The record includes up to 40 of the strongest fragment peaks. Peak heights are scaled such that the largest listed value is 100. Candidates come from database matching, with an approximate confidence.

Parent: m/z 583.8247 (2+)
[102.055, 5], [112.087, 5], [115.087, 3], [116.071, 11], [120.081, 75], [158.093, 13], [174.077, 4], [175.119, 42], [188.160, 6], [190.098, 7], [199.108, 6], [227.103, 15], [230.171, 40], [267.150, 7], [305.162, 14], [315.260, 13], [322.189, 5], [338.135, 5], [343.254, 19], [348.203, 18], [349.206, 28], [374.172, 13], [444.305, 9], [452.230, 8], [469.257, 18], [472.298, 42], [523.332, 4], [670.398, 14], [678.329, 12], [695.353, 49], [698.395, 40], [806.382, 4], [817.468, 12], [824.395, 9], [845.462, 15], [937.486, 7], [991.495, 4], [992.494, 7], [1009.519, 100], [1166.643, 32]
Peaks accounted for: 175.12 is y1, 322.19 is y2, 469.26 is y3, 695.35 is y5, 824.40 is y6, 343.25 is b1, 472.30 is b2, 698.40 is b4, 845.46 is b5, 158.09 is y1-NH3, 305.16 is y2-NH3, 452.23 is y3-NH3, 678.33 is y5-NH3, 806.38 is y6-H2O, 315.26 is a1, 444.31 is a2, 670.40 is a4, 817.47 is a5, 1166.64 is precursor, 199.11 is int EP-CO, 227.10 is int EP, 374.17 is int PEF, 102.06 is Imm-E, 112.09 is Imm-R-NH3, 120.08 is Imm-F, 230.17 is whole tag
Candidate: [TMT6plex]-LEPEFFR
Posterior probability: 99%
Modifications: a TMT 6/10/11-plex tag on the N-terminus | Formula: C53[13C]4H84N11[15N]O14 | Monoisotopic mass: 1165.6334 Da | Bonds covered: 5 of 6 | Precursor neutral mass: 1165.635 Da

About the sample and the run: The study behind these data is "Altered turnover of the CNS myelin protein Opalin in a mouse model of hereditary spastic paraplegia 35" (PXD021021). The sample was sourced from Mus musculus. Recorded for this sample: material: brain myelin; mixed conditions: wild type and FA2H knockout at 6, 13 and 17 months. Peptides were produced with trypsin as the protease. What were the spectra measured on? LTQ Orbitrap Velos. Fragments with a clear isotope pattern were recalculated as singly charged ions.